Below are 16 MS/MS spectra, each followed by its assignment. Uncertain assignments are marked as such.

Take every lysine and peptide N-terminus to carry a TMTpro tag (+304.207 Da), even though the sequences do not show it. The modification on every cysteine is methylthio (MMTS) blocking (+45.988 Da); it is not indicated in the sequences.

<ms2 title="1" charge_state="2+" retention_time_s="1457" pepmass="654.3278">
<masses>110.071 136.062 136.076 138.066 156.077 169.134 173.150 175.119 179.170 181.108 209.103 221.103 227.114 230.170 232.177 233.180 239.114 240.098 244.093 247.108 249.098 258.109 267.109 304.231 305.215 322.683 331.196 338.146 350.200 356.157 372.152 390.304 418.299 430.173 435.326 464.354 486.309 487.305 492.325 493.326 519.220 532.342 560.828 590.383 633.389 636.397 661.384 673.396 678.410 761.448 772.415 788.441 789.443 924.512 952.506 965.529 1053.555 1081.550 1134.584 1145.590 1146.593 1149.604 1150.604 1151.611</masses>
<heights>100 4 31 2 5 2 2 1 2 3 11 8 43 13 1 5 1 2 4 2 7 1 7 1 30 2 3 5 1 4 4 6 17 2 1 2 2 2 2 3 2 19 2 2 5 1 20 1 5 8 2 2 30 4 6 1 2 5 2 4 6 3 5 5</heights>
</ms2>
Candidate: LNEQYEHA 99%
PTMs: only the fixed ones | Precursor error: -5.2 ppm | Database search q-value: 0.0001 | Termini: one end was not made by the enzyme
Interpreted peaks: 227.114 y2, 356.157 y3, 519.220 y4, 418.299 b1, 532.342 b2, 661.384 b3, 789.443 b4, 952.506 b5, 1081.550 b6, 209.103 y2-H2O, 338.146 y3-H2O, 772.415 b4-NH3, 390.304 a1, 633.389 a3, 761.448 a4, 924.512 a5, 1053.555 a6, 239.114 int EH-CO, 240.098 int EQ-H2O, 244.093 int NE, 249.098 int EH-H2O, 258.109 int EQ, 267.109 int EH, 372.152 int NEQ, 430.173 int YEH, 110.071 Imm-H, 136.076 Imm-Y, 305.215 intact tag

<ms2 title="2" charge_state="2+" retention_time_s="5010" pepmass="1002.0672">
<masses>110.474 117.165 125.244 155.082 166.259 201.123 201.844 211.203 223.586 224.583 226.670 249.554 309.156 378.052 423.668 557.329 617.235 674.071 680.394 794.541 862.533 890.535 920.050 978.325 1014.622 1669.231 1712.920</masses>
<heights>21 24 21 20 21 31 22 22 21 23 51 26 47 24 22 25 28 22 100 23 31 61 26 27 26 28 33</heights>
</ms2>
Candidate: FLDPLPTSGITPGATVL 60% or something unlisted 40%
Interpreted peaks: 557.329 y6, 680.394 b3, 890.535 b5, 862.533 a5

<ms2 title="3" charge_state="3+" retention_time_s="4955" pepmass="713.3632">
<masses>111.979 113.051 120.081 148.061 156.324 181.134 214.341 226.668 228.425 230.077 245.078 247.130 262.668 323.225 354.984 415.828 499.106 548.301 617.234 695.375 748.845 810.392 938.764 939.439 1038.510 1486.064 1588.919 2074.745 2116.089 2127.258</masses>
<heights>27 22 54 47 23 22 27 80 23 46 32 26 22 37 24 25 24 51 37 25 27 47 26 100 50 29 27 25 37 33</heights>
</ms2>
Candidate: ENFDEVVNDADIILVE 90%
PTMs: only the fixed ones | Precursor error: -3.4 ppm | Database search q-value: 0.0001 | Termini: one end was not made by the enzyme
Interpreted peaks: 148.061 y1, 247.130 y2, 548.301 b2, 695.375 b3, 810.392 b4, 939.439 b5, 1038.510 b6, 120.081 Imm-F

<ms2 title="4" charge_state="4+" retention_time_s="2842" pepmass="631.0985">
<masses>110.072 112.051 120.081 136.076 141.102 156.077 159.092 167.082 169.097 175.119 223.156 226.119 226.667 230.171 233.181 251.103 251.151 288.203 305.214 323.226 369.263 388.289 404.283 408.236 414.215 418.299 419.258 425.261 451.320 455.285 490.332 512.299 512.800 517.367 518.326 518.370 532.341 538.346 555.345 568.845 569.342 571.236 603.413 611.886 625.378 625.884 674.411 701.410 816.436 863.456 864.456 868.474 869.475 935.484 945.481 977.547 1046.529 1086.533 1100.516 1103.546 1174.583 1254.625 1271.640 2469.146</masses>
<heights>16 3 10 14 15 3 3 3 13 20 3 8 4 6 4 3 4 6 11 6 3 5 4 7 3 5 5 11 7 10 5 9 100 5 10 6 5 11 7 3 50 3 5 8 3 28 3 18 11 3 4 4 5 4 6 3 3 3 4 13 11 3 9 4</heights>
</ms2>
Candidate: KGDDLLPAGTEDYIHIR 99%
PTMs: only the fixed ones | Precursor error: -7.3 ppm | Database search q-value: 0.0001 | Termini: one end was not made by the enzyme
Interpreted peaks: 175.119 y1, 288.203 y2, 425.261 y3, 538.346 y4, 701.410 y5, 816.436 y6, 945.481 y7, 1046.529 y8, 1103.546 y9, 1174.583 y10, 1271.640 y11, 369.263 b1²⁺, 455.285 b3²⁺, 512.800 b4²⁺, 569.342 b5²⁺, 625.884 b6²⁺, 674.411 b7²⁺, 408.236 y3-NH3, 141.102 int PA-CO, 169.097 int PA, 223.156 int IH-CO, 226.119 int PAG, 251.151 int IH, 414.215 int YIH, 571.236 int PAGTED, 110.072 Imm-H, 136.076 Imm-Y, 305.214 intact tag

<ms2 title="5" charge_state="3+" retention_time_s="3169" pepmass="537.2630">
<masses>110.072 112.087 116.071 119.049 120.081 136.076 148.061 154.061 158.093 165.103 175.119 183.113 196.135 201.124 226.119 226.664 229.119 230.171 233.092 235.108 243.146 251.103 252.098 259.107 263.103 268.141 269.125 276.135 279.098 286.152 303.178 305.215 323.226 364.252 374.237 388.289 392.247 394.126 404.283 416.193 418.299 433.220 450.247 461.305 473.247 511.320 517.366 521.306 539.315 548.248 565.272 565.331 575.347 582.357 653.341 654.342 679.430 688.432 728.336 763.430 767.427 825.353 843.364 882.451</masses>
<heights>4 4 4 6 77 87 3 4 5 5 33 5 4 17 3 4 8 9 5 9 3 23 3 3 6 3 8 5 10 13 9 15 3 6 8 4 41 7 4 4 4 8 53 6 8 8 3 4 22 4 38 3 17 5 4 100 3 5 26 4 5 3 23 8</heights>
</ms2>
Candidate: SFDLDYDFQR 99%
PTMs: only the fixed ones | Precursor error: -4.5 ppm | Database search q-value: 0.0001 | Termini: one end was not made by the enzyme
Interpreted peaks: 175.119 y1, 303.178 y2, 450.247 y3, 565.272 y4, 728.336 y5, 843.364 y6, 392.247 b1, 539.315 b2, 654.342 b3, 767.427 b4, 882.451 b5, 158.093 y1-NH3, 286.152 y2-NH3, 433.220 y3-NH3, 548.248 y4-NH3, 825.353 y6-H2O, 521.306 b2-H2O, 364.252 a1, 511.320 a2, 201.124 int DL-CO, 229.119 int DL, 235.108 int FD-CO, 251.103 int DY-CO, 263.103 int FD, 276.135 int FQ, 279.098 int DY, 394.126 int DYD, 112.087 Imm-R-NH3, 120.081 Imm-F, 136.076 Imm-Y, 305.215 intact tag

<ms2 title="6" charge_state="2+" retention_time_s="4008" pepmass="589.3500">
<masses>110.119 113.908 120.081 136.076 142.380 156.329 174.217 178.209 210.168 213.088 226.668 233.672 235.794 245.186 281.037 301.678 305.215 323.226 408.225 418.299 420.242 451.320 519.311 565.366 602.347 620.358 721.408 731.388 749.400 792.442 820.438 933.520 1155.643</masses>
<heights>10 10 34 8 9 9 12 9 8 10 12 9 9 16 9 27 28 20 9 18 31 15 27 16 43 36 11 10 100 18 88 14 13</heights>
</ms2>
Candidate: DVTEALIL 99%
PTMs: only the fixed ones | Precursor error: -6.1 ppm | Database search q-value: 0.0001 | Termini: one end was not made by the enzyme
Interpreted peaks: 245.186 y2, 420.242 b1, 519.311 b2, 620.358 b3, 749.400 b4, 820.438 b5, 933.520 b6, 602.347 b3-H2O, 731.388 b4-H2O, 721.408 a4, 792.442 a5, 305.215 intact tag

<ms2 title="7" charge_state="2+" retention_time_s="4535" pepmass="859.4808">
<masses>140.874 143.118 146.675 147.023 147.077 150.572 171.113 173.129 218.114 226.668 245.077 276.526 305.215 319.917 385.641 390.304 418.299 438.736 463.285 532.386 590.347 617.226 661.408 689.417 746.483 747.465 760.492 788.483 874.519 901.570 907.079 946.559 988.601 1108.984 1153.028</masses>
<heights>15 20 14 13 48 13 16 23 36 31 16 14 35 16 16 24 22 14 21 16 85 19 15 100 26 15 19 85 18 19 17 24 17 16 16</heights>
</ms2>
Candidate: IGDVVLSIDGINAQ 99%
PTMs: only the fixed ones | Precursor error: -6.5 ppm | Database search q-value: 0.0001 | Termini: one end was not made by the enzyme
Interpreted peaks: 147.077 y1, 218.114 y2, 418.299 b1, 590.347 b3, 689.417 b4, 788.483 b5, 901.570 b6, 988.601 b7, 390.304 a1, 760.492 a5, 143.118 int GI-CO, 171.113 int GI, 305.215 intact tag

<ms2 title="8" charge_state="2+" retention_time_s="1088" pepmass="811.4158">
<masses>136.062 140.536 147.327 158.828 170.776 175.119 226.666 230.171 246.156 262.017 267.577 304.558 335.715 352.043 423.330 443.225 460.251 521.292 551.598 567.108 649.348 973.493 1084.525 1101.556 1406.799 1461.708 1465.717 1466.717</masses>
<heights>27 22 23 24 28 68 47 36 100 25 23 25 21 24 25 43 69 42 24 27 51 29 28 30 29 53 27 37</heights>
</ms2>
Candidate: TDQPVTSEPTSR 85% or something unlisted 15%
PTMs: only the fixed ones | Precursor error: -6.7 ppm | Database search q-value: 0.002 | Termini: one end was not made by the enzyme
Interpreted peaks: 175.119 y1, 460.251 y4, 973.493 y9, 1101.556 y10, 521.292 b2, 649.348 b3, 443.225 y4-NH3, 1084.525 y10-NH3

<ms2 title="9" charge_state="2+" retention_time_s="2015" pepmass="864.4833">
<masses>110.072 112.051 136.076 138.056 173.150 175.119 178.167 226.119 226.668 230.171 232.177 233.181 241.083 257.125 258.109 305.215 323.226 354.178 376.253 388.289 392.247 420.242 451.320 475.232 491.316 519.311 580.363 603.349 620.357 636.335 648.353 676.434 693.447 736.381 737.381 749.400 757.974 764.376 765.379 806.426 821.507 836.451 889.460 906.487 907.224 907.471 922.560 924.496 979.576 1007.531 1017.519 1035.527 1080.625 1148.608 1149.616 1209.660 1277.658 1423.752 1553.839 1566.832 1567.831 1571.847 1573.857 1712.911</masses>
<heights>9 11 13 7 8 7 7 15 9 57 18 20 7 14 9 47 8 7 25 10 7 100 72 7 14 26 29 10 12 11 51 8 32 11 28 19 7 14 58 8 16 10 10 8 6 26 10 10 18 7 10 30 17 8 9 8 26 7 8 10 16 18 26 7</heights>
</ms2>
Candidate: DVETGTQLEK 99%
PTMs: only the fixed ones | Precursor error: -4.5 ppm | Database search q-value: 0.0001 | Termini: one end was not made by the enzyme
Interpreted peaks: 451.320 y1, 580.363 y2, 693.447 y3, 821.507 y4, 922.560 y5, 979.576 y6, 1080.625 y7, 1209.660 y8, 420.242 b1, 519.311 b2, 648.353 b3, 749.400 b4, 806.426 b5, 907.471 b6, 1035.527 b7, 1148.608 b8, 1277.658 b9, 889.460 b6-H2O, 1017.519 b7-H2O, 392.247 a1, 491.316 a2, 620.357 a3, 1007.531 a7, 305.215 intact tag, 1149.616 b8 13C

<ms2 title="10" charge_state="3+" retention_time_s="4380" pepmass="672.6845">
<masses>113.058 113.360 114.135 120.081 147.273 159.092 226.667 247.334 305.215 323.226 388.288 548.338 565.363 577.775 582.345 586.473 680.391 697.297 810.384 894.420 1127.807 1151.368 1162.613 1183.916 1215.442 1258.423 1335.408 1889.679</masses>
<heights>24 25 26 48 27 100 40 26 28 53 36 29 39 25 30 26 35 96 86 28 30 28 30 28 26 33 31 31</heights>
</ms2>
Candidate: CNEIINWLDKN 80% or something unlisted 20%
Interpreted peaks: 565.363 y2, 680.391 y3, 697.297 b3, 810.384 b4, 548.338 y2-NH3, 159.092 Imm-W, 305.215 intact tag

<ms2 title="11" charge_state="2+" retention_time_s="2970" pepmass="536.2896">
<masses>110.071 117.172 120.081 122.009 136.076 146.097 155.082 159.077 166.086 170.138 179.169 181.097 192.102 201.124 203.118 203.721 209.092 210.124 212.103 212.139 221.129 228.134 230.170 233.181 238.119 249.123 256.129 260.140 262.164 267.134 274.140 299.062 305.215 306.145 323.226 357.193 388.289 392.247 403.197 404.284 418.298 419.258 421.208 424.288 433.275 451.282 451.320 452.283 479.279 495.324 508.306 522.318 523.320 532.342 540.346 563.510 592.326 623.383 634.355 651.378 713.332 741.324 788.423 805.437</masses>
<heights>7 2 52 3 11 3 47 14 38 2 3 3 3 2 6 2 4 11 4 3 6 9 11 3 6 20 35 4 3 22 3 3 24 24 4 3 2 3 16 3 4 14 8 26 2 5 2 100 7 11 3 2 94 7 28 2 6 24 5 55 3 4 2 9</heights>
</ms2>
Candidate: FAQPGTF 95%
PTMs: only the fixed ones | Precursor error: -7.0 ppm | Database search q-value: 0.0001 | Termini: one end was not made by the enzyme
Interpreted peaks: 166.086 y1, 267.134 y2, 421.208 y4, 452.283 b1, 523.320 b2, 651.378 b3, 249.123 y2-H2O, 306.145 y3-H2O, 403.197 y4-H2O, 634.355 b3-NH3, 788.423 b5-NH3, 424.288 a1, 495.324 a2, 623.383 a3, 155.082 int PG, 159.077 int GT, 238.119 int PGT-H2O, 256.129 int PGT, 120.081 Imm-F, 305.215 intact tag

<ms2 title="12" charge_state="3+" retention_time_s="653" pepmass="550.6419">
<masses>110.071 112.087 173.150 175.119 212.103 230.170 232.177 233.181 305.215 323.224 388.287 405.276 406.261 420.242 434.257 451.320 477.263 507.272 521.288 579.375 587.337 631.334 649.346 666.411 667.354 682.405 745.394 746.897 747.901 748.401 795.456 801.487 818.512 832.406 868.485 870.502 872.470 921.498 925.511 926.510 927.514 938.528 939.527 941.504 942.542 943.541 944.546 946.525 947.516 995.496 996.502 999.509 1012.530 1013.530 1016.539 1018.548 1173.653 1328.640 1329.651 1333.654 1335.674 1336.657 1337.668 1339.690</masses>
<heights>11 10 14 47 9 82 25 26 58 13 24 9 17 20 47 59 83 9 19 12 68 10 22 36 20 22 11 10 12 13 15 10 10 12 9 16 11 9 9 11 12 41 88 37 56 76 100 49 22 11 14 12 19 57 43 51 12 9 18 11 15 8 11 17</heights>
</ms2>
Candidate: GDPGSNPNKR 50% or something unlisted 50%
Interpreted peaks: 175.119 y1, 818.512 y4, 1173.653 y8, 587.337 y8²⁺, 477.263 b2, 631.334 b4, 832.406 b6, 801.487 y4-NH3, 112.087 Imm-R-NH3, 305.215 intact tag

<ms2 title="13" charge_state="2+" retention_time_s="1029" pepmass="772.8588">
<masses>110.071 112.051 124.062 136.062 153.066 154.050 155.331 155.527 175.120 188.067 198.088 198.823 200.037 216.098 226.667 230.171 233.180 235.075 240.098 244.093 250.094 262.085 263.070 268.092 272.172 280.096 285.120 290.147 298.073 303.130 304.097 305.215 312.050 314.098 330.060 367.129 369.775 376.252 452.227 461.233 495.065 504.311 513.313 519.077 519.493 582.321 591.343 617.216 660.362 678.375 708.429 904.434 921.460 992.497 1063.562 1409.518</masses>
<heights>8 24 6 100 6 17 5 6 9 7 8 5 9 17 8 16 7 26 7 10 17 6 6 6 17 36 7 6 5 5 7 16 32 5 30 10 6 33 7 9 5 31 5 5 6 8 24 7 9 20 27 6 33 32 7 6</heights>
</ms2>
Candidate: AQSSQDAVSSM[Oxidation]N 99%
PTMs: oxidation on M11 | Precursor error: -5.1 ppm | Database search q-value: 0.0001 | Termini: one end was not made by the enzyme
Interpreted peaks: 280.096 y2, 367.129 y3, 376.252 b1, 504.311 b2, 591.343 b3, 678.375 b4, 921.460 b6, 992.497 b7, 216.098 y2-CH4SO, 262.085 y2-H2O, 263.070 y2-NH3, 303.130 y3-CH4SO, 660.362 b4-H2O, 904.434 b6-NH3, 305.215 intact tag

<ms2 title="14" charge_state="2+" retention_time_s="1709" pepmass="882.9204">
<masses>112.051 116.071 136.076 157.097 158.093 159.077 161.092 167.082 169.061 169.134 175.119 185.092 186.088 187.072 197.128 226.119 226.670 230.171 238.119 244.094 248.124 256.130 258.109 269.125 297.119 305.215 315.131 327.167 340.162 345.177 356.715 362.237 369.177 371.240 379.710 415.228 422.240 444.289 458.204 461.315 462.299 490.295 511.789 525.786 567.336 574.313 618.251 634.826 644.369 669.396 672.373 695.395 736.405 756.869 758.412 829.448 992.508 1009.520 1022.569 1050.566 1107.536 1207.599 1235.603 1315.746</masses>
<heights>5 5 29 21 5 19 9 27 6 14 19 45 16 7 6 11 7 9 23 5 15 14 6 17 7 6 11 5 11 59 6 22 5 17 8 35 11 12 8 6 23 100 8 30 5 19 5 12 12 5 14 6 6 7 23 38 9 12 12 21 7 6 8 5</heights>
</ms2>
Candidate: GQPGNAYDGAGQPSAA 99%
PTMs: only the fixed ones | Precursor error: -7.7 ppm | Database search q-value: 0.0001 | Termini: one end was not made by the enzyme
Interpreted peaks: 161.092 y2, 248.124 y3, 345.177 y4, 362.237 b1, 490.295 b2, 644.369 b4, 758.412 b5, 829.448 b6, 992.508 b7, 1107.536 b8, 1235.603 b10, 327.167 y4-H2O, 462.299 a2, 1207.599 a10, 186.088 int GAG, 238.119 int PSA-H2O, 244.094 int DGA, 256.130 int PSA, 269.125 int PGN, 340.162 int PGNA, 618.251 int PGNAYD, 136.076 Imm-Y, 305.215 intact tag

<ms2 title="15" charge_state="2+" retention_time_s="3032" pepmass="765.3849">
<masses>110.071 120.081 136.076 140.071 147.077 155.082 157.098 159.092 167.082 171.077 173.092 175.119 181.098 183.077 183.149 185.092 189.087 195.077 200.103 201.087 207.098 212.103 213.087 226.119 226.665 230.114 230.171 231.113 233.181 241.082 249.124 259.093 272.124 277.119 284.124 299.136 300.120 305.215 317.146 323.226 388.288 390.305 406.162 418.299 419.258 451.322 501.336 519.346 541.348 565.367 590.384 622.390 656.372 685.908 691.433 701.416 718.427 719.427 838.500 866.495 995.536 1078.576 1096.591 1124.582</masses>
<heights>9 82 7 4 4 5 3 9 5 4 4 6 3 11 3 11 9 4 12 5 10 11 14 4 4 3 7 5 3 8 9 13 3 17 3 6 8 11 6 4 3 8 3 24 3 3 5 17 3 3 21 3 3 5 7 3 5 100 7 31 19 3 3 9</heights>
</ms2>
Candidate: LTAEFEEAQTS 99%
PTMs: only the fixed ones | Precursor error: -1.9 ppm | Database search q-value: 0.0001 | Termini: one end was not made by the enzyme
Interpreted peaks: 207.098 y2, 418.299 b1, 519.346 b2, 590.384 b3, 719.427 b4, 866.495 b5, 995.536 b6, 1124.582 b7, 189.087 y2-H2O, 317.146 y3-H2O, 501.336 b2-H2O, 701.416 b4-H2O, 390.305 a1, 691.433 a4, 838.500 a5, 1096.591 a7, 155.082 int TA-H2O, 173.092 int TA, 183.077 int AE-H2O, 200.103 int AQ, 201.087 int AE, 212.103 int QT-H2O, 230.114 int QT, 241.082 int EE-H2O, 249.124 int EF-CO, 259.093 int EE, 277.119 int EF, 406.162 int EFE, 120.081 Imm-F, 305.215 intact tag

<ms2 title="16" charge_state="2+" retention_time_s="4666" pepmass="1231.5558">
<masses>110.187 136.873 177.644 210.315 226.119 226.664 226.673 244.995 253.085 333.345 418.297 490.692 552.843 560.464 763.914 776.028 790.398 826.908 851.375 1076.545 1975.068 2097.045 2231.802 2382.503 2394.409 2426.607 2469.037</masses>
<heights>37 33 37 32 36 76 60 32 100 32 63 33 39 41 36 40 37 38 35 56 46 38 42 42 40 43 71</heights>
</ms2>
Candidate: LLEDGEDFNLGDALDSSNSM[Oxidation] 60% or something unlisted 40%
Interpreted peaks: 253.085 y2, 418.297 b1, 1076.545 b7

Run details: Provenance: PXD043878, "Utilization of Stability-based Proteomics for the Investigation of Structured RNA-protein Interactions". In terms of species, the sample is from Homo sapiens. Recorded for this sample: strain: LNCaP; material: nuclear lysate. The protease used was trypsin. For these measurements the instrument was Orbitrap Exploris 480 and fragmentation was done by HCD.